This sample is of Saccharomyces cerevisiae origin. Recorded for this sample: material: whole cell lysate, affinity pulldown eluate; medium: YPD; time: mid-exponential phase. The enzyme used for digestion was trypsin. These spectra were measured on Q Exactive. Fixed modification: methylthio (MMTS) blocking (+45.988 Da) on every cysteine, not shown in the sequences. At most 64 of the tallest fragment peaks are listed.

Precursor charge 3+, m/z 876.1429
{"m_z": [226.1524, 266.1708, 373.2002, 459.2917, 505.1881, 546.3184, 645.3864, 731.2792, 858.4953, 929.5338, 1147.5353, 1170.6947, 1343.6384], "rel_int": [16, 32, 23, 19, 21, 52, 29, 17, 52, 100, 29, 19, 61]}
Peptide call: IGVFPEPEYDPVIQIANVVSIAGAK - probable, 90%
Modified residues: none
Monoisotopic mass: 2625.4054 Da
Precursor mass error: +0.6 ppm
Matched intensity: 75%
Organism: Saccharomyces cerevisiae
Precursor neutral mass: 2625.407 Da
Residues whose order the peaks leave open: I1-V12, I13-I15, N17-V18, I21-K25
Peak annotations: {"459.2917": "y5", "546.3184": "y6 +S", "645.3864": "y7 +V", "858.4953": "y9 +NV", "929.5338": "y10 +A", "1343.6384": "b12", "505.1881": "internal PEYD", "731.2792": "internal PEPEYD"}